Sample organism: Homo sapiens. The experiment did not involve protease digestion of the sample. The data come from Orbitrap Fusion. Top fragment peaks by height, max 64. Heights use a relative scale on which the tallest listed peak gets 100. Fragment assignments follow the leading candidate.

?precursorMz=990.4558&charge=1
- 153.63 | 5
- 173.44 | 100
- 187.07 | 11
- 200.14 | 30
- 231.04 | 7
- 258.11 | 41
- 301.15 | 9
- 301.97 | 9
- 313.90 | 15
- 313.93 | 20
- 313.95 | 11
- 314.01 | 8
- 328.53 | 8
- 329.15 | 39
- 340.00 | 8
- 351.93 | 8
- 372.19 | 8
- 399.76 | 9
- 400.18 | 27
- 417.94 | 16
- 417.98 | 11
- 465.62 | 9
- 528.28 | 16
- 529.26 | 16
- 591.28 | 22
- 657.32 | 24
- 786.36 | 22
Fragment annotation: 591.28 y4; 187.07 b2; 258.11 b3; 329.15 b4; 400.18 b5; 528.28 b6; 657.32 b7; 786.36 b8; 301.15 a4; 372.19 a5
Best match: GEAAAKEEW, probability 99%
Modified residues: none
Molecular formula: C43H63N11O16
Monoisotopic mass: 989.4454 Da
Mass error: +3.1 ppm
Matched intensity: 43%
Bonds covered: 7 of 8
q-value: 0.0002
From protein: Calcineurin-binding protein cabin-1 (CABIN1, Q9Y6J0)
Location: 775-783
Taxon: Homo sapiens
Stretches of unproven order: G1-E2